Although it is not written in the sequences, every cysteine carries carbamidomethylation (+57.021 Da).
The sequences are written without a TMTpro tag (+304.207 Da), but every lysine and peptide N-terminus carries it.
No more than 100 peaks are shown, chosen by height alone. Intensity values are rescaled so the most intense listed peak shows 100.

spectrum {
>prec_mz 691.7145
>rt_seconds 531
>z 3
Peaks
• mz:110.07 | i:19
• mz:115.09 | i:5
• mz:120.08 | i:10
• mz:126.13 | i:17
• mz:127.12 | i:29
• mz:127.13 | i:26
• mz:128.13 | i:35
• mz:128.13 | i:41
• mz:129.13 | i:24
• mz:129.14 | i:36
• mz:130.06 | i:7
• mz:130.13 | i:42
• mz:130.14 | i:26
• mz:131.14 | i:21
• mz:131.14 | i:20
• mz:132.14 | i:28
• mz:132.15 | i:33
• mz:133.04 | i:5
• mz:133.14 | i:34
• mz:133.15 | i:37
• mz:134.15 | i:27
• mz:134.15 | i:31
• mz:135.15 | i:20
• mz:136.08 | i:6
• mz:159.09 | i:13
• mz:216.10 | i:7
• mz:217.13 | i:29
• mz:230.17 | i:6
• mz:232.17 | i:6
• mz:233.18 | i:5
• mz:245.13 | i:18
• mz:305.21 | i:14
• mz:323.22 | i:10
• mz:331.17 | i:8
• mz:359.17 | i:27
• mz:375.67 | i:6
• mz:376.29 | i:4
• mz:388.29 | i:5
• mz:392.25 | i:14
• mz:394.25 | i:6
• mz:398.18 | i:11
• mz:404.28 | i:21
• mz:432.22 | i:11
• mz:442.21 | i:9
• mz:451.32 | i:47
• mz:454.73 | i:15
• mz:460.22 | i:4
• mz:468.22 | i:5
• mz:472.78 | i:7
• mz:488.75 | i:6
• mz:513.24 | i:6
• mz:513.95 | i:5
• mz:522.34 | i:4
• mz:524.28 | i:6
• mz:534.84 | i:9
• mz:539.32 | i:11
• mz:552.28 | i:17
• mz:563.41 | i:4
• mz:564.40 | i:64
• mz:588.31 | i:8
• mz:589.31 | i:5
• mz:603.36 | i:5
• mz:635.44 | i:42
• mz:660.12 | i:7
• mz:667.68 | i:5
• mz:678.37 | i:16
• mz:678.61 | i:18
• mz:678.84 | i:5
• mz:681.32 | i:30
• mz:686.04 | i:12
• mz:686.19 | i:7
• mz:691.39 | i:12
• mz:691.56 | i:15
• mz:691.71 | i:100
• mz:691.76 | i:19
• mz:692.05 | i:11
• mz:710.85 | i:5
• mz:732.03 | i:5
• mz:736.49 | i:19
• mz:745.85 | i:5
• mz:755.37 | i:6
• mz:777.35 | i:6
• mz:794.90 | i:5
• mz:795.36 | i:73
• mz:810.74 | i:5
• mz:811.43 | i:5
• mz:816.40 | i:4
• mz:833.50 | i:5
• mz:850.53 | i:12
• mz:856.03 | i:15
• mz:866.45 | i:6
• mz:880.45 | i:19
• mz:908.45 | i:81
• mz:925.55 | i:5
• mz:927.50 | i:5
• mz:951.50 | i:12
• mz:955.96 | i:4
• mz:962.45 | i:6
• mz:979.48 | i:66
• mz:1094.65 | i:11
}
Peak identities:
451.32  y(1)
564.40  y(2)
635.44  y(3)
736.49  y(4)
850.53  y(5)
1094.65  y(7)
392.25  b(1)
552.28  b(2)
681.32  b(3)
795.36  b(4)
908.45  b(5)
979.48  b(6)
833.50  y(5)-NH3
539.32  y(7)-NH3++
777.35  b(4)-H2O
962.45  b(6)-NH3
524.28  a(2)
880.45  a(5)
686.04  p-NH3+++
691.71  p+++
216.10  internal NT
217.13  internal PF-CO
245.13  internal PF
359.17  internal PFN
460.22  internal PFNT
120.08  imm F
133.04  imm C(cam)
305.21  cleaved tag
126.13  reporter
127.12  reporter
127.13  reporter
128.13  reporter
128.13  reporter
129.13  reporter
129.14  reporter
130.13  reporter
130.14  reporter
131.14  reporter
131.14  reporter
132.14  reporter
132.15  reporter
133.14  reporter
133.15  reporter
134.15  reporter
134.15  reporter
135.15  reporter
692.05  p+++ isotope
Likeliest peptide: SCENLAPFNTALK
Probability correct: 99%
Runners-up: n/a
Mods: only the fixed ones; Bond coverage: 11 of 12; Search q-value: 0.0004; Protein match: Aminoacyl tRNA synthase complex-interacting multifunctional protein 2 (AIMP2, Q13155); Protein positions: 305-317; Protein's organism: Homo sapiens; Measured neutral mass: 2072.122 Da

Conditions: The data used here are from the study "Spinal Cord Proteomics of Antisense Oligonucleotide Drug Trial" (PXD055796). Sample source (organism): Homo sapiens. Sample details: run type: fraction series; material: spinal cord tissue; extract: high-pH reversed-phase peptide fraction; fraction: 05. Digest: trypsin. MS instrument: Orbitrap Astral | fragmentation: HCD.